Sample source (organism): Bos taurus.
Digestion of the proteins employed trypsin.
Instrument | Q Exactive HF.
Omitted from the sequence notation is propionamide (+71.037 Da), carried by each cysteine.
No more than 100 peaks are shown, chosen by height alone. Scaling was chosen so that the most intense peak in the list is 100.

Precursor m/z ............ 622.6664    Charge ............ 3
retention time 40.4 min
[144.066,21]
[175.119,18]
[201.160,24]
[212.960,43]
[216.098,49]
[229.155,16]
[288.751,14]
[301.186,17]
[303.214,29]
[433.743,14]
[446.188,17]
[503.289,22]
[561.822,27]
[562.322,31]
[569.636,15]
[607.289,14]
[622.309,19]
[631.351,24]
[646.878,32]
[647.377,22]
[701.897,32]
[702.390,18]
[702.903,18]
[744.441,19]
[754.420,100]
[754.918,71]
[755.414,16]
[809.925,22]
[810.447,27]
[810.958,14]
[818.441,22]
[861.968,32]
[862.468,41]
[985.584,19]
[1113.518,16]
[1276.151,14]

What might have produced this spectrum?
1) [Acetyl]-TSQSQGIHQLLQAEKR, probability 0.99

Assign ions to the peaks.
b(1) = 144.066 | y(1) = 175.119 | SQ internal = 216.098 | y(2) = 303.214 | b(4) = 446.188 | y(4) = 503.289 | y(9)^2 = 561.822 | y(9)^2 M+1 = 562.322 | y(5) = 631.351 | y(11)^2 = 646.878 | y(11)^2 M+1 = 647.377 | y(12)-18^2 = 701.897 | y(12)-17^2 = 702.390 | y(6) = 744.441 | y(13)^2 = 754.420 | y(13)^2 M+1 = 754.918 | y(13)^2 M+2 = 755.414 | y(14)-17^2 = 809.925 | y(14)^2 = 818.441 | y(15)^2 = 861.968 | y(15)^2 M+1 = 862.468 | y(8) = 985.584

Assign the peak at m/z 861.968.
The ion y(15)^2 gives the peak at m/z 861.968; it corresponds to the last 15 residues (SQSQGIHQLLQAEKR), charge 2+.

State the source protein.
V-type proton ATPase subunit G (ATP6V1G3, E1BMV6), residues 2 to 17.

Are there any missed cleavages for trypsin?
Count: 1. Location: after K15.

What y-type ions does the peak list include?
y1, y2, y4, y5, y6, y8, y9, y11, y13, y14 and y15.